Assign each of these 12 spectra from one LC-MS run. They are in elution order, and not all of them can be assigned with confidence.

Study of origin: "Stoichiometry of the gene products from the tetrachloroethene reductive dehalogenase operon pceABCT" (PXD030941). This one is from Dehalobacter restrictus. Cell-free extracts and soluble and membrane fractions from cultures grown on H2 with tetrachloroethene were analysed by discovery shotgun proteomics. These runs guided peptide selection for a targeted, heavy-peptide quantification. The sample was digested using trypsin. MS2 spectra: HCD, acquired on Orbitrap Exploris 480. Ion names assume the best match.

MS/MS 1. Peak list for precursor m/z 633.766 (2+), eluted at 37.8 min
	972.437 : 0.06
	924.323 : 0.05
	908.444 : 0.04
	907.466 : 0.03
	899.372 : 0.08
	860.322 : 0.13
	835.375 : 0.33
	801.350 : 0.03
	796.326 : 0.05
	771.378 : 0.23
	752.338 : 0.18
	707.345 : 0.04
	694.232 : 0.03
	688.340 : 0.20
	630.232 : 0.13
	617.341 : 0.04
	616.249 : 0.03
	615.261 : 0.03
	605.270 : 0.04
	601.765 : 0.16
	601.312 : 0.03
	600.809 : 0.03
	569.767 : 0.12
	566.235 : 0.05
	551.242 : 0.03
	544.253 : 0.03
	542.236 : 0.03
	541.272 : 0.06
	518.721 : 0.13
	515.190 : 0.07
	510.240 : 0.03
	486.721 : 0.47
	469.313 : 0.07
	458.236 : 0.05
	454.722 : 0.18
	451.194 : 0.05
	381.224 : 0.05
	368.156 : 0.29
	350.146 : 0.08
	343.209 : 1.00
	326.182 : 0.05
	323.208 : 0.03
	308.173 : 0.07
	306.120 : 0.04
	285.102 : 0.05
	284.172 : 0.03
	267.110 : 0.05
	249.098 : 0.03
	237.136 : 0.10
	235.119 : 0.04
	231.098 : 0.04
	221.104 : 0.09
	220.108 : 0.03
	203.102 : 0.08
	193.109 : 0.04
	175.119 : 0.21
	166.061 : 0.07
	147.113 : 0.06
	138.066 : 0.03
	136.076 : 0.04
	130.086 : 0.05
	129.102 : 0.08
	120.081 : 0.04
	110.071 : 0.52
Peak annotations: 175.119 [y1 +R], 343.209 [y3 +PA], 458.236 [y4 +D], 605.270 [y5 +M(ox)], 752.338 [y6 +F], 899.372 [y7 +M(ox)], 518.721 [y8^2 +H], 231.098 [b2 +TE], 368.156 [b3 +H], 515.190 [b4 +M(ox)], 924.323 [b7 +FM(ox)D], 326.182 [y3-17], 541.272 [y5-64], 688.340 [y6-64], 835.375 [y7-64], 972.437 [y8-64], 486.721 [y8-64^2], 350.146 [b3-18], 451.194 [b4-64], 860.322 [b7-64], 203.102 [a2], 601.765 [parent-64^2], 249.098 [int(EH-18)], 267.110 [int(EH)], 285.102 [int(HM(ox))], 110.071 [imm(H)], 120.081 [imm(F)]
ID: TEHM(ox)FM(ox)DPAR
Posterior probability: 0.99
PTMs: oxidation on M4 and oxidation on M6; Chemical formula: C52H79N15O18S2; Taxon: Dehalobacter restrictus

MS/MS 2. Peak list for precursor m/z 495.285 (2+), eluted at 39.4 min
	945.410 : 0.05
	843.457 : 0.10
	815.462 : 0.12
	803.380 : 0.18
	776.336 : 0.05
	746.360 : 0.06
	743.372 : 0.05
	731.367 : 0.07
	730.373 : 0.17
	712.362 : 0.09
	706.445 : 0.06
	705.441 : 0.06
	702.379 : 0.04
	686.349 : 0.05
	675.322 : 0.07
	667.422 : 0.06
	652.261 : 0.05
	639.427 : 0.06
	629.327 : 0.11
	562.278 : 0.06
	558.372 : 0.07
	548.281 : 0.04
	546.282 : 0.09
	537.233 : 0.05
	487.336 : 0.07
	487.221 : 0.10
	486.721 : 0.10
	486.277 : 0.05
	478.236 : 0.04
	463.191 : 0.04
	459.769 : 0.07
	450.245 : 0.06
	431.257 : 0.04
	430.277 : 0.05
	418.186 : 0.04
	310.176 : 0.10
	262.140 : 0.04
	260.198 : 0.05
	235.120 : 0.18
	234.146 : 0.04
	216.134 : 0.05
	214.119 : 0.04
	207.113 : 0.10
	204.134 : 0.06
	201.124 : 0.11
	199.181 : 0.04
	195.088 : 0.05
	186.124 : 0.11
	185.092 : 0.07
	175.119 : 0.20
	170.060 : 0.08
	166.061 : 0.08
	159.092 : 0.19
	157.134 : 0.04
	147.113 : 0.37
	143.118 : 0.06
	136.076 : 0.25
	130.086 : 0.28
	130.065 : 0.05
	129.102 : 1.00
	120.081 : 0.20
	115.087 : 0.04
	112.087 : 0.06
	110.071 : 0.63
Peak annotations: none
ID: no peptide assigned

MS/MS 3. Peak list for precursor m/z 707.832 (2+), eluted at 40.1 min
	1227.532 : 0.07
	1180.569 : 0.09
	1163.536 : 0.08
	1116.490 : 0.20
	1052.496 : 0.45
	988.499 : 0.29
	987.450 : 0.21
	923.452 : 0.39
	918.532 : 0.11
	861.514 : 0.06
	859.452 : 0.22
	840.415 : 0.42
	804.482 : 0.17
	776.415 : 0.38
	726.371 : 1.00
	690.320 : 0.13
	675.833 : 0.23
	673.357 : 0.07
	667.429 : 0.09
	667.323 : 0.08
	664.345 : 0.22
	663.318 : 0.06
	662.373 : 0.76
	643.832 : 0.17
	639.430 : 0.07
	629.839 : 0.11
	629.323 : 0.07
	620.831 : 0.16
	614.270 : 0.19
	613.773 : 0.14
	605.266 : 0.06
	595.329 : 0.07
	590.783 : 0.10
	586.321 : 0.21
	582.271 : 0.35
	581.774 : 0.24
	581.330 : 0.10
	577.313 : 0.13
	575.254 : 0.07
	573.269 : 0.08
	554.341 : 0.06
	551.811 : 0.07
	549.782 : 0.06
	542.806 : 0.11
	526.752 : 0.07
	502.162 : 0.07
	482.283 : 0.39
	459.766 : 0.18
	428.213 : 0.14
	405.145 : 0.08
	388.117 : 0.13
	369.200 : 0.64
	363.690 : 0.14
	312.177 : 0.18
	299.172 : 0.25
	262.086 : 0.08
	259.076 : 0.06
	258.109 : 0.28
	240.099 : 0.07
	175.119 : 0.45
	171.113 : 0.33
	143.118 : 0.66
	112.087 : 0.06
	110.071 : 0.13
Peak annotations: 175.119 [y1 +R], 312.177 [y2 +H], 369.200 [y3 +G], 482.283 [y4 +L], 629.323 [y5 +M(ox)], 726.371 [y6 +P], 363.690 [y6^2], 840.415 [y7 +N], 987.450 [y8 +M(ox)], 1116.490 [y9 +E], 171.113 [b2 +GL], 299.172 [b3 +Q], 428.213 [b4 +E], 575.254 [b5 +M(ox)], 662.373 [y6-64], 776.415 [y7-64], 923.452 [y8-64], 1052.496 [y9-64], 1227.532 [y10-17], 613.773 [y10-18^2], 614.270 [y10-17^2], 143.118 [a2], 675.833 [parent-64^2], 240.099 [int(QE-18)], 258.109 [int(QE)], 262.086 [int(M(ox)N)], 405.145 [int(QEM(ox))], 110.071 [imm(H)], 112.087 [imm(R-17)]
ID: GLQEM(ox)NPM(ox)LGHR
Posterior probability: 0.99
PTMs: oxidation on M5 and oxidation on M8; Chemical formula: C57H95N19O19S2; Taxon: Dehalobacter restrictus

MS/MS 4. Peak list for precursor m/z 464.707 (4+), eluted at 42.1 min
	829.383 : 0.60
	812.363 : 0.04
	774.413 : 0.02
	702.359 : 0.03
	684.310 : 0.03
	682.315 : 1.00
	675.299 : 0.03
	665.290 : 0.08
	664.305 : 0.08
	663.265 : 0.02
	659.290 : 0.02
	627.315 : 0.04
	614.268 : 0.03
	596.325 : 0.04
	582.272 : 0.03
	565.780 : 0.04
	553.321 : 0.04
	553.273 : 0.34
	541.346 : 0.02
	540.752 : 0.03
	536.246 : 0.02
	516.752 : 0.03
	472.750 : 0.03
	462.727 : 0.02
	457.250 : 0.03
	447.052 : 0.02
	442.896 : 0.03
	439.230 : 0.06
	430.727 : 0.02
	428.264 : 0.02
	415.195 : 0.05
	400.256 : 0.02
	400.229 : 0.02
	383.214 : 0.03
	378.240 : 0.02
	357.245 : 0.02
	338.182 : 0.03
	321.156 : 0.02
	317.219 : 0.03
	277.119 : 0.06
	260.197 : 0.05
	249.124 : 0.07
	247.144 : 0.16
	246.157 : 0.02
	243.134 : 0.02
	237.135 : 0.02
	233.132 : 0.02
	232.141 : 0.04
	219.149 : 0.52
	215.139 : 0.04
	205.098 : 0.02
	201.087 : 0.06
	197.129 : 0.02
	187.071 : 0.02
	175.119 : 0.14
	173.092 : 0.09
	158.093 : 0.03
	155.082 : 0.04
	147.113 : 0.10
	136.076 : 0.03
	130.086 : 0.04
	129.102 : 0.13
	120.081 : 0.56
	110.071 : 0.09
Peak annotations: 175.119 [y1 +R], 246.157 [y2 +A], 383.214 [y3 +H], 553.321 [y5 +GL], 462.727 [y8^2 +SHM(ox)], 614.268 [y11^2 +MGD], 201.087 [b2 +AE], 158.093 [y1-17], 430.727 [y8-64^2], 582.272 [y11-64^2], 173.092 [a2], 110.071 [imm(H)]
ID: AEIEGEMGDSHM(ox)GLHAR
Posterior probability: 0.45
Alternative assignments: AEIEGEM(ox)GDSHMGLHAR 0.45
Same sequence; the site is what is uncertain.
Taxon: Dehalobacter restrictus
Probable co-eluting peptide: VFENTYR/2 at m/z 464.73, with 247.144 [b2], 338.182 [y2], 439.230 [y3], 553.273 [y4], 682.315 [y5], 829.383 [y6]

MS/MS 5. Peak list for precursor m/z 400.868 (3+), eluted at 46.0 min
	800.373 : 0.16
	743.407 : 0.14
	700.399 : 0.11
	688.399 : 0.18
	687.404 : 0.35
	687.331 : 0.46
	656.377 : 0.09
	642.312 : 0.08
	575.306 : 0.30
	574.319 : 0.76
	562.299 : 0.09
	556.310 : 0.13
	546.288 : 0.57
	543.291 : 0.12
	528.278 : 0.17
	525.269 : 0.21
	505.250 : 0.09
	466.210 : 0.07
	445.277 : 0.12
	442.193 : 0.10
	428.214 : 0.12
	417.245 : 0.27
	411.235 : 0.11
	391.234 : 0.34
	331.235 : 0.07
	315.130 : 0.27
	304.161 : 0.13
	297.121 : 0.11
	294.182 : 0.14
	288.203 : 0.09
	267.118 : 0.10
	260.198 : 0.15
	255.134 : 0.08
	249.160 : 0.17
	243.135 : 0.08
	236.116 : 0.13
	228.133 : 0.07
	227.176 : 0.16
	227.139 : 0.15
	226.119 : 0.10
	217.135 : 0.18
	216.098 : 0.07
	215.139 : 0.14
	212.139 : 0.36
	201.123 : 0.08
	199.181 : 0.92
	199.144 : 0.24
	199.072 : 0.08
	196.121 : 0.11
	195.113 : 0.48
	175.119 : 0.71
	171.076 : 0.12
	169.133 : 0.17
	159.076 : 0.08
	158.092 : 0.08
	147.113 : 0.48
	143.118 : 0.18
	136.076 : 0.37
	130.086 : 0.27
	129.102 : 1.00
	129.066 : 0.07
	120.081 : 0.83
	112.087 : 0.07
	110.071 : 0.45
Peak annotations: 147.113 [y1 +K], 800.373 [y7], 466.210 [y8^2 +M], 130.086 [y1-17], 129.102 [a2], 110.071 [imm(H)]
ID: GVIMGMHNVDK
Posterior probability: 0.90
PTMs: none; Chemical formula: C50H85N15O15S2; Taxon: Dehalobacter restrictus

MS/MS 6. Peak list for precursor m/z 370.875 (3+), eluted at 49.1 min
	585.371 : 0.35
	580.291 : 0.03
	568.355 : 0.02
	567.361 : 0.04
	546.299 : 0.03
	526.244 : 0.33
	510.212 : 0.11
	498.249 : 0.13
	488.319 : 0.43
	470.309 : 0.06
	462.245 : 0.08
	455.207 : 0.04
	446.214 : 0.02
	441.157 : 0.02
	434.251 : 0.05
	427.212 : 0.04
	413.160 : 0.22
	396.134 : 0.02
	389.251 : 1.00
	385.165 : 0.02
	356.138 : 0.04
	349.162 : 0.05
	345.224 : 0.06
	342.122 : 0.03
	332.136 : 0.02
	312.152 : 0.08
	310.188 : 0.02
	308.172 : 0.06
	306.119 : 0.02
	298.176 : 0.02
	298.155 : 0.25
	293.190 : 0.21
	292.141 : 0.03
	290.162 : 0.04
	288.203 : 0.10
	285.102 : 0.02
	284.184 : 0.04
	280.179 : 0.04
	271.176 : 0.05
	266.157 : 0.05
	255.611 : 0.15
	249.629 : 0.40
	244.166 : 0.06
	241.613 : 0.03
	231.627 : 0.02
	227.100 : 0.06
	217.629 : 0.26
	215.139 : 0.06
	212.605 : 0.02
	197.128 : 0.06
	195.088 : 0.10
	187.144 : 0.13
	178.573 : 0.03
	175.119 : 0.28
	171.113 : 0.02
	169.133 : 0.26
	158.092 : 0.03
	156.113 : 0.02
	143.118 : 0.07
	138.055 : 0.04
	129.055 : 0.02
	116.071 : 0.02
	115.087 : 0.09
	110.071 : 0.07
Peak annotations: 175.119 [y1 +R], 288.203 [y2 +I], 389.251 [y3 +T], 488.319 [y4 +V], 585.371 [y5 +P], 293.190 [y5^2], 356.138 [b3 +AM(ox)H], 178.573 [b3^2], 413.160 [b4 +G], 526.244 [b5 +L], 312.152 [b6^2 +P], 158.092 [y1-17], 271.176 [y2-17], 470.309 [y4-18], 567.361 [y5-18], 284.184 [y5-18^2], 292.141 [b3-64], 349.162 [b4-64], 462.245 [b5-64], 385.165 [a4], 498.249 [a5], 143.118 [int(GL-28)], 169.133 [int(PV-28)], 171.113 [int(GL)], 187.144 [int(TI-28)], 195.088 [int(HG)], 197.128 [int(PV)], 215.139 [int(TI)], 285.102 [int(M(ox)H)], 298.176 [int(PVT)], 308.172 [int(HGL)], 342.122 [int(M(ox)HG)], 455.207 [int(M(ox)HGL)], 110.071 [imm(H)]
ID: AM(ox)HGLPVTIR
Posterior probability: 0.99
PTMs: oxidation on M2; Chemical formula: C48H83N15O13S; Taxon: Dehalobacter restrictus

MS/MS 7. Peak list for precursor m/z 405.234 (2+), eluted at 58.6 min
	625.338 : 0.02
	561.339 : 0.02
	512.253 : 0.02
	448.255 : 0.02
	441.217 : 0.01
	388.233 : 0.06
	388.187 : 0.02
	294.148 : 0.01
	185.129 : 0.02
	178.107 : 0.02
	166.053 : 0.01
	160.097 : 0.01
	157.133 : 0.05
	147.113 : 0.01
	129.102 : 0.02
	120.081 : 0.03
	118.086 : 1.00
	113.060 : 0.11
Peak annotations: 147.113 [y1 +K], 294.148 [y2 +M(ox)], 441.217 [y3 +F], 512.253 [y4 +A], 625.338 [y5 +I], 185.129 [b2 +AL], 129.102 [y1-18], 448.255 [y4-64], 561.339 [y5-64], 157.133 [a2], 120.081 [imm(F)]
ID: ALIAFM(ox)K
Posterior probability: 0.90
PTMs: oxidation on M6; Chemical formula: C38H64N8O9S; Taxon: Dehalobacter restrictus

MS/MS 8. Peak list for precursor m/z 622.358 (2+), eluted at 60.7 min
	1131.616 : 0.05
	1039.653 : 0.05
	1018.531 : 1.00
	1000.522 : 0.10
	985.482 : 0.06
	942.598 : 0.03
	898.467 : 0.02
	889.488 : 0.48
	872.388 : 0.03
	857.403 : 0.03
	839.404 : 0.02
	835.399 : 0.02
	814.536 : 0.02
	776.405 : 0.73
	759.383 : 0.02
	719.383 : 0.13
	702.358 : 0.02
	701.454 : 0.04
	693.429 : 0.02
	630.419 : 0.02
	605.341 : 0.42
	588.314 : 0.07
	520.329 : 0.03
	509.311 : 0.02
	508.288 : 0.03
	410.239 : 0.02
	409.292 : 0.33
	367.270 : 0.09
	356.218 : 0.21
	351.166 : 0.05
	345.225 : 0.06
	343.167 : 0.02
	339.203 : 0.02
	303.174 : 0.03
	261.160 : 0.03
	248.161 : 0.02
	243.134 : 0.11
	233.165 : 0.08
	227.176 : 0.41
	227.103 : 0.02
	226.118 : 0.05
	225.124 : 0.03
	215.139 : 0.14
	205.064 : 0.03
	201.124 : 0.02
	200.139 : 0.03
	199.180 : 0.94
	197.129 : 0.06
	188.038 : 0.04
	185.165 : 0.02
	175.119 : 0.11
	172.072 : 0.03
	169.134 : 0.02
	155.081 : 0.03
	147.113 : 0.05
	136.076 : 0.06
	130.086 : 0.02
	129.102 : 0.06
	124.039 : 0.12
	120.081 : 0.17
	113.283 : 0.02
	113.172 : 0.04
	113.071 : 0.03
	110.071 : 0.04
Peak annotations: 147.113 [y1 +K], 248.161 [y2 +T], 630.419 [y6], 701.454 [y7 +A], 814.536 [y8 +I], 942.598 [y10 +GA], 1039.653 [y11 +P], 520.329 [y11^2], 205.064 [b2 +GM(ox)], 129.102 [y1-18], 130.086 [y1-17]
ID: GM(ox)PGAIAVLAVTK
Posterior probability: 0.90
PTMs: oxidation on M2; Chemical formula: C55H98N14O16S; Taxon: Dehalobacter restrictus

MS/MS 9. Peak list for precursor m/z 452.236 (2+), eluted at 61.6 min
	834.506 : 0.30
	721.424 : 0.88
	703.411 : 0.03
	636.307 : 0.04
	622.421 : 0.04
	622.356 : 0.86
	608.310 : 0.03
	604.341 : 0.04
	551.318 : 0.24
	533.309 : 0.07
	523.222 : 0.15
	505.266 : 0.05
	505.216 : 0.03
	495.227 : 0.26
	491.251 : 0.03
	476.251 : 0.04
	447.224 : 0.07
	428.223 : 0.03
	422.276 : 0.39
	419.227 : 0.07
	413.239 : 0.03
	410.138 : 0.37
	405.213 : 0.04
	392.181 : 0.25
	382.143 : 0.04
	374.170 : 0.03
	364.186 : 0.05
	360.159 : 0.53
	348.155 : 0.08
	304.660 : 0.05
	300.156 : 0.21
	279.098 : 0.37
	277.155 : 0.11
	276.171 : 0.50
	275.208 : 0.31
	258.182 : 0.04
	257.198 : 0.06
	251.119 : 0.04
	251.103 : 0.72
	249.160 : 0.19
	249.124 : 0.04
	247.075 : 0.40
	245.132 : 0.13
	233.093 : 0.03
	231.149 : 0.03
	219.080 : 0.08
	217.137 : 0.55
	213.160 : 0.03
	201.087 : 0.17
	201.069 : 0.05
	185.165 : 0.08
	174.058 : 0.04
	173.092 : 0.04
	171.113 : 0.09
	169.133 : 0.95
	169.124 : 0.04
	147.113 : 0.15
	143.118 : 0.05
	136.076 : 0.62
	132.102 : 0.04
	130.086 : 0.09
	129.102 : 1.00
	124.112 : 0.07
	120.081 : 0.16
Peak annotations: none
ID: not identified
Several fragments fit a peptide of similar m/z: LMDYIVAEFKK/3 at m/z 452.91, with 147.113 [y1], 245.132 [b2], 275.208 [y2], 360.159 [b3], 422.276 [y3], 523.222 [b4], 551.318 [y4], 622.356 [y5], 636.307 [b5], 721.424 [y6], 834.506 [y7]

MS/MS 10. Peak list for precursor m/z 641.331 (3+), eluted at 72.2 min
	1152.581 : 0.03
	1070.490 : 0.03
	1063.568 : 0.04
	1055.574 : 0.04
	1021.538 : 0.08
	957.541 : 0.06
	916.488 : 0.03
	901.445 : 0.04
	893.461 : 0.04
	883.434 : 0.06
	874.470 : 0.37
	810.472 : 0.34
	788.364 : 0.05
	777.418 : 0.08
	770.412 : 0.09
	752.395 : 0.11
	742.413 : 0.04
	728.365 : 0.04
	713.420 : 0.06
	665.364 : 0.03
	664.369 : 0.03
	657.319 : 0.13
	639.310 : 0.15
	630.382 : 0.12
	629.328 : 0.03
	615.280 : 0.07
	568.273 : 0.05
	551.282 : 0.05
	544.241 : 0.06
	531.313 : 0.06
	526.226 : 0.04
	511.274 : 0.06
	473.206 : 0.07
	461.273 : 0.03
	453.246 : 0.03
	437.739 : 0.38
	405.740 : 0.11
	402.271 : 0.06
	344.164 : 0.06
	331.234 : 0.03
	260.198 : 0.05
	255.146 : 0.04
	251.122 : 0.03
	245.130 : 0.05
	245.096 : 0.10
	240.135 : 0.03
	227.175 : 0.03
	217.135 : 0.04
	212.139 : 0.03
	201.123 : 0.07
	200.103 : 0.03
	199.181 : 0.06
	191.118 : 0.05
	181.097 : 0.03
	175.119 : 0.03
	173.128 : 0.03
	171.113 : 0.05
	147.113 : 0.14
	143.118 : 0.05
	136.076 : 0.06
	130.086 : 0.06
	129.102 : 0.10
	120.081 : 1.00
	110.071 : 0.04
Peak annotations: 147.113 [y1 +K], 260.198 [y2 +L], 331.234 [y3 +A], 402.271 [y4 +A], 531.313 [y5 +E], 630.382 [y6 +V], 777.418 [y7 +M(ox)], 874.470 [y8 +P], 437.739 [y8^2], 1021.538 [y9 +F], 511.274 [y9^2], 1152.581 [y10 +M], 171.113 [b2 +LG], 657.319 [b8], 770.412 [b9 +L], 901.445 [b10 +M], 129.102 [y1-18], 130.086 [y1-17], 713.420 [y7-64], 810.472 [y8-64], 405.740 [y8-64^2], 957.541 [y9-64], 568.273 [b7-18], 639.310 [b8-18], 752.395 [b9-18], 883.434 [b10-18], 143.118 [a2], 629.328 [a8], 742.413 [a9], 200.103 [int(GAA)], 217.135 [int(LM-28)], 245.096 [int(PM(ox))], 245.130 [int(LM)], 344.164 [int(PM(ox)V)], 473.206 [int(PM(ox)VE)], 544.241 [int(PM(ox)VEA)], 615.280 [int(PM(ox)VEAA)], 120.081 [imm(F)]
ID: LGEGTGAALMFPM(ox)VEAALK
Posterior probability: 0.99
PTMs: oxidation on M13; Chemical formula: C85H140N20O26S2; Taxon: Dehalobacter restrictus

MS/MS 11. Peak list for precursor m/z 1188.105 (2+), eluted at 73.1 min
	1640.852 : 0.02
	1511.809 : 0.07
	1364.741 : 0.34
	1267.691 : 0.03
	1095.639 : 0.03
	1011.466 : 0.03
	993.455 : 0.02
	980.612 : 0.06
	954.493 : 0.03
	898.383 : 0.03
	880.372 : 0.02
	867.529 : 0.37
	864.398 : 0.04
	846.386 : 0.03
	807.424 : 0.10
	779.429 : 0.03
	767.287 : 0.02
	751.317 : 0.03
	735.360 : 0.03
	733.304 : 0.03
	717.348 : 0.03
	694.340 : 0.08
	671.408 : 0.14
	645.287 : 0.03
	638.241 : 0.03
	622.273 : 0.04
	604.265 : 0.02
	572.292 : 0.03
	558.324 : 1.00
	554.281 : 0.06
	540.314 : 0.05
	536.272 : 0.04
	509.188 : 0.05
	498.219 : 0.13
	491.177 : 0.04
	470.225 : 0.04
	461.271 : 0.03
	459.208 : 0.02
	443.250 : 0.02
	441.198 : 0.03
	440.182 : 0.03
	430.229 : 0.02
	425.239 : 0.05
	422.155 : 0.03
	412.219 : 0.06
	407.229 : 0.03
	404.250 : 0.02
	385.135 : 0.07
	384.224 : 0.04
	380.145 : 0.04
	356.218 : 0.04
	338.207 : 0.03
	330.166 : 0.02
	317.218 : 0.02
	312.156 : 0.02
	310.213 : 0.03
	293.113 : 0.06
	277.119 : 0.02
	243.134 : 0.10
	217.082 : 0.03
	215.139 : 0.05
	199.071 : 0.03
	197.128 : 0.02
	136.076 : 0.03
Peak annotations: 317.218 [y3 +GLK], 404.250 [y4 +S], 461.271 [y5 +G], 558.324 [y6 +P], 671.408 [y7 +I], 867.529 [y9 +PV], 980.612 [y10 +I], 1095.639 [y11 +D], 1267.691 [y13 +GD], 1364.741 [y14 +P], 1511.809 [y15 +F], 1640.852 [y16 +E], 243.134 [b2 +EL], 356.218 [b3 +L], 443.250 [b4 +S], 572.292 [b5 +E], 735.360 [b6 +Y], 864.398 [b7 +E], 1011.466 [b8 +F], 540.314 [y6-18], 338.207 [b3-18], 425.239 [b4-18], 554.281 [b5-18], 717.348 [b6-18], 846.386 [b7-18], 993.455 [b8-18], 215.139 [a2], 197.128 [int(PV)], 199.071 [int(SE-18)], 217.082 [int(SE)], 277.119 [int(EF)], 293.113 [int(EY)], 310.213 [int(IPV)], 312.156 [int(LSE-18)], 330.166 [int(LSE)], 380.145 [int(SEY)], 385.135 [int(PGDD)], 412.219 [int(PGSGL)], 422.155 [int(EYE)], 440.182 [int(YEF)], 441.198 [int(DDIP)], 498.219 [int(PGDDI)], 509.188 [int(SEYE)], 136.076 [imm(Y)]
ID: ELLSEYEFPGDDIPVIPGSGLK
Posterior probability: 0.99
PTMs: none; Chemical formula: C109H167N23O36; Taxon: Dehalobacter restrictus

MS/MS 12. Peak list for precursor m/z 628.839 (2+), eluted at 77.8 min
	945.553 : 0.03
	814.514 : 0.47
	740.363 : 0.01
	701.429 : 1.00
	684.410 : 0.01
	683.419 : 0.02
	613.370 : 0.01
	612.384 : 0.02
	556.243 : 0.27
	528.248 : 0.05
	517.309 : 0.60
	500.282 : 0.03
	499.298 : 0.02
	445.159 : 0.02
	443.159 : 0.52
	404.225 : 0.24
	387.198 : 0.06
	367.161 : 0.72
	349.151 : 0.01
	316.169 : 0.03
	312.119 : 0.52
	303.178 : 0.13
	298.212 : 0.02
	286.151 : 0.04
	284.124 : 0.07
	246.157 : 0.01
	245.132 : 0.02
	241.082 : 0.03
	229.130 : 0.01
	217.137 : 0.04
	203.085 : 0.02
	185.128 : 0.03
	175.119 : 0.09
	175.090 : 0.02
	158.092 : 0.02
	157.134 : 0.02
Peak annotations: 175.119 [y1 +R], 246.157 [y2 +A], 303.178 [y3 +G], 404.225 [y4 +T], 517.309 [y5 +L], 701.429 [y7 +AI], 814.514 [y8 +L], 945.553 [y9 +M], 241.082 [b2 +(pyro)-QE], 312.119 [b3 +A], 443.159 [b4 +M], 556.243 [b5 +L], 740.363 [b7 +AI], 158.092 [y1-17], 229.130 [y2-17], 286.151 [y3-17], 387.198 [y4-17], 499.298 [y5-18], 500.282 [y5-17], 612.384 [y6-18], 613.370 [y6-17], 683.419 [y7-18], 684.410 [y7-17], 284.124 [a3], 528.248 [a5], 157.134 [int(LA-28)], 175.090 [int(AM-28)], 185.128 [int(LA)], 203.085 [int(AM)], 217.137 [int(ML-28)], 245.132 [int(ML)], 298.212 [int(LAI)], 316.169 [int(AML)]
ID: (pyro)-QEAMLAILTGAR
Posterior probability: 0.99
PTMs: cyclisation to pyroglutamate on the N-terminus; Chemical formula: C54H93N15O17S; Taxon: Dehalobacter restrictus